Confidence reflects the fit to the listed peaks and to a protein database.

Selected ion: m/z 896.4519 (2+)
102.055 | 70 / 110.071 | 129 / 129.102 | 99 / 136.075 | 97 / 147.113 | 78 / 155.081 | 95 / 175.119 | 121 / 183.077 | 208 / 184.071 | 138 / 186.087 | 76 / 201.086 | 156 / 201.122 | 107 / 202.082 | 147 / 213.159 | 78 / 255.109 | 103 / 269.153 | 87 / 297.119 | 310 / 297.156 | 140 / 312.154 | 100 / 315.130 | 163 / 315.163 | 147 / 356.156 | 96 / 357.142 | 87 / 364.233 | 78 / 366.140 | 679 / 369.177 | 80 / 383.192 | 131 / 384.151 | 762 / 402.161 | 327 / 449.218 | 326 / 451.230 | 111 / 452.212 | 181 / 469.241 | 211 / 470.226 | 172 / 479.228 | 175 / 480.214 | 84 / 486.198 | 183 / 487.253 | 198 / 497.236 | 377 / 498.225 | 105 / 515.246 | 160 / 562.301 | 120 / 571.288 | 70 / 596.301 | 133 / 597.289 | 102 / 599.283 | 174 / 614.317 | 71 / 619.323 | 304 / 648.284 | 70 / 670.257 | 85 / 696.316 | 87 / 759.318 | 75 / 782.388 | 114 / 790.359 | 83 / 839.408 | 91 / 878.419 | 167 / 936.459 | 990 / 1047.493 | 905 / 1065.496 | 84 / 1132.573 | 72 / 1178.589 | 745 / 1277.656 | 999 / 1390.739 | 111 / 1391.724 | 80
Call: EANSIVIT(fo)PGYGLC(cam)AAK (very likely, 90%)
Modified residues: formylation on T8 and carbamidomethylation on C14 | Elemental formula: C78H126N20O26S | Calculated monoisotopic mass: 1790.8873 Da | Share of listed intensity explained: 68% | Backbone bonds with an ion: 13 of 16 | Order not shown by the fragments: E1-A2, C14-A16
Explained peaks:
102.055,a1
129.102,y1-H2O
136.075,Imm-Y
147.113,y1
155.081,internal PG
183.077,b2-H2O
184.071,internal NS-H2O
186.087,internal AN
201.086,b2
201.122,y2-NH3
202.082,internal NS
213.159,internal IV
297.119,b3-H2O
315.130,b3
384.151,b4-H2O
402.161,b4
449.218,y4
487.253,a5
497.236,b5-H2O
515.246,b5
562.301,y5
596.301,b6-H2O
597.289,b6-NH3
614.317,b6
619.323,y6
648.284,internal PGYGLC(cam)
782.388,y7
839.408,y8
936.459,y9
1047.493,y10-H2O
1065.496,y10
1178.589,y11
1277.656,y12
1390.739,y13

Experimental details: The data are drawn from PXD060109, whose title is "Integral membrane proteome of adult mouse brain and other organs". This one is from Mus musculus. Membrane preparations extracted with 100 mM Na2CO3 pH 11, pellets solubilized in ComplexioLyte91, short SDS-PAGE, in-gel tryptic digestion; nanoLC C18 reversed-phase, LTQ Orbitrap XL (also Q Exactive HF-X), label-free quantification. Conditions of this sample: genotype: wild type; material: heart; extract: integral membrane fraction (carbonate-extracted); time: adult. Digestion was done with trypsin.